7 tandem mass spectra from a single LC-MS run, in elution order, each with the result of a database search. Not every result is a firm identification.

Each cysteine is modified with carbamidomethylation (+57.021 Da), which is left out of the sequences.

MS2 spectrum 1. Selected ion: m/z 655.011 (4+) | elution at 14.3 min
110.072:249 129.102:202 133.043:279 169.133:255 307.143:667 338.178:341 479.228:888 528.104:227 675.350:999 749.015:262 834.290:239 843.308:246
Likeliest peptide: ADCGHPCM[Oxidation]APCHTSSPCPVTACK (0.60)
Peak annotations:
  675.350 y6
  479.228 y4
  307.143 y2
  338.178 y6(2+)
  133.043 imm(C(cam))
  110.072 imm(H)
  843.308 b15(2+)
  834.290 b15-18(2+)
  129.102 y1-18

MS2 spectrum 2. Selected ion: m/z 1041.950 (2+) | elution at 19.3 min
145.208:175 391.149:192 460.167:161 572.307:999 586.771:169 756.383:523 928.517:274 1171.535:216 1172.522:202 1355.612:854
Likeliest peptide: STDSSSYPSPCASPSPPSSGK (0.90)
Matched intensity: 78%
Peak annotations:
  572.307 y6
  1355.612 y14
  756.383 y8
  1171.535 y12
  391.149 b4
  460.167 b5-18

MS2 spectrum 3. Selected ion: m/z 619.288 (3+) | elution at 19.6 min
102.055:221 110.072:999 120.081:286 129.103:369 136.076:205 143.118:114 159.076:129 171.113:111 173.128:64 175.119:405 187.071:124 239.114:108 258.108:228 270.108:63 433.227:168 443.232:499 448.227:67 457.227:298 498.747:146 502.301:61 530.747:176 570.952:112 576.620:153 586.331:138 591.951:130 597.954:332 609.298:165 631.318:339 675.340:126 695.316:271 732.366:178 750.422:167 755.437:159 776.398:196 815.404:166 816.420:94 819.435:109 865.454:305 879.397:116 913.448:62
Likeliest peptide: FERLETHM[Oxidation]TPEM[Oxidation]FR (0.99)
Matched intensity: 52%
Peak annotations:
  110.072 imm(H)
  175.119 y1
  631.318 y5-64
  597.954 p-64(3+)
  457.227 b7(2+)
  120.081 imm(F)
  695.316 y5
  102.055 imm(E)
  776.398 b6
  732.366 y6-64
  530.747 b8(2+)
  433.227 b3
  675.340 b5
  879.397 y7-64
  448.227 b7-18(2+)
  913.448 b7

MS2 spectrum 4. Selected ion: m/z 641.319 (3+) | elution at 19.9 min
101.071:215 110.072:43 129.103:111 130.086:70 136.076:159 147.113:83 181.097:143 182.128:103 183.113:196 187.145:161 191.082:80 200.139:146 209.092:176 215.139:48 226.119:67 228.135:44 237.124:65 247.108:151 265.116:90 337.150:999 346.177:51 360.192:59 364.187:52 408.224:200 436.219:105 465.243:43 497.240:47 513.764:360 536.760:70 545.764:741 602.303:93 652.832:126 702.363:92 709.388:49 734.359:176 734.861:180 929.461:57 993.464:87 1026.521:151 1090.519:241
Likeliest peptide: EPQVYTLPPSREEM[Oxidation]TK as its M+1 isotope (0.90)
Matched intensity: 84%
Peak annotations:
  337.150 b3-18
  545.764 y9(2+)
  513.764 y9-64(2+)
  1090.519 y9
  101.071 imm(Q)
  734.861 y12(2+) 13C
  209.092 b2-18
  734.359 y12(2+)
  187.145 int TL-28
  136.076 imm(Y)
  247.108 int YT-18
  1026.521 y9-64
  200.139 int QV-28
  652.832 y11(2+)
  129.103 y1-18
  436.219 b4-18
  602.303 y10(2+)
  702.363 y12-64(2+)
  265.116 int YT
  993.464 y8
  147.113 y1
  130.086 y1-17
  536.760 y9-18(2+)
  226.119 int PQ
  237.124 int YT-28
  364.187 int VYT
  346.177 int VYT-18
  215.139 int TL
  497.240 y8(2+)
  228.135 int QV

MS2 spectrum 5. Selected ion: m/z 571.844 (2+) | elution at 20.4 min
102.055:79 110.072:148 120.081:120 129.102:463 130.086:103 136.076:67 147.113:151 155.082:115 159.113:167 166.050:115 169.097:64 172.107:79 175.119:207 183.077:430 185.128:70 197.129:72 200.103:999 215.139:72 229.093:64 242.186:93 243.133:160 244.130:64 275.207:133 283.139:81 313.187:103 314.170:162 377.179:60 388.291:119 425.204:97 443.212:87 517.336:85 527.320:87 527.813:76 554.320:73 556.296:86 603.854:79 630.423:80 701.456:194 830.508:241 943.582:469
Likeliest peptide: AQLEALELKK (0.99)
Matched intensity: 71%
Peak annotations:
  200.103 b2
  943.582 y8
  129.102 y1-18
  183.077 b2-17
  701.456 y6
  314.170 int LEA
  243.133 int LE
  147.113 y1
  275.207 y2
  388.291 y3
  313.187 b3
  130.086 y1-17
  425.204 b4-17
  242.186 int LK
  443.212 int EALE
  527.320 y9-18(2+)
  517.336 y4
  630.423 y5
  172.107 a2
  102.055 imm(E)
  527.813 y9-17(2+)
  215.139 int LE-28
  185.128 int AL

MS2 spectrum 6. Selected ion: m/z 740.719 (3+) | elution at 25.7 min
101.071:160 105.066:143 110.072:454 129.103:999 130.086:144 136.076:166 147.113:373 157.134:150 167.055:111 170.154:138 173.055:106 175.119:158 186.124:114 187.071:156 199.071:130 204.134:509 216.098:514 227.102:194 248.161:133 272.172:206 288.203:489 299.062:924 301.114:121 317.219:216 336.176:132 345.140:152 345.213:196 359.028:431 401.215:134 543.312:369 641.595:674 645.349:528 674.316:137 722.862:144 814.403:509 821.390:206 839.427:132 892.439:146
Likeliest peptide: SQELHLRPESHSYLPELGK (0.90)
Matched intensity: 41%
Peak annotations:
  129.103 y1-18
  216.098 b2
  204.134 y2
  110.072 imm(H)
  147.113 y1
  543.312 y5
  317.219 y3
  136.076 imm(Y)
  101.071 imm(Q)
  345.140 b3
  130.086 y1-17
  839.427 b14(2+)
  199.071 b2-17
  186.124 y2-18

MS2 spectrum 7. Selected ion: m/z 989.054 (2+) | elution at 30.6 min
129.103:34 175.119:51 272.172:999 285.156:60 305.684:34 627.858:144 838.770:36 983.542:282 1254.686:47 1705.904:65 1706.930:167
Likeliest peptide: AVNIPLDPLPGHPLRDPR (0.60)
Peak annotations:
  272.172 y2
  627.858 y11(2+)
  285.156 b3
  175.119 y1

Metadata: Organism of origin: Homo sapiens. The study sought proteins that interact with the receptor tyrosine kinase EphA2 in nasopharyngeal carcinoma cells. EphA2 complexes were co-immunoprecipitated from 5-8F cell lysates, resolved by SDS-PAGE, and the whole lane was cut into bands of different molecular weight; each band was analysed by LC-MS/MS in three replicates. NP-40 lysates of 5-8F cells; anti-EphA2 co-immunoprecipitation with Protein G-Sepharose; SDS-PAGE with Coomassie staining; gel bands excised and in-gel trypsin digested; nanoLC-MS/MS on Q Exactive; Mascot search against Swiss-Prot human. Sample conditions: strain: 5-8F nasopharyngeal carcinoma cell line; material: cell lysate; health: nasopharyngeal carcinoma; extract: anti-EphA2 co-immunoprecipitate, SDS-PAGE in-gel tryptic digest. Digestion was done with trypsin. Instrument = Q Exactive; fragmentation = HCD.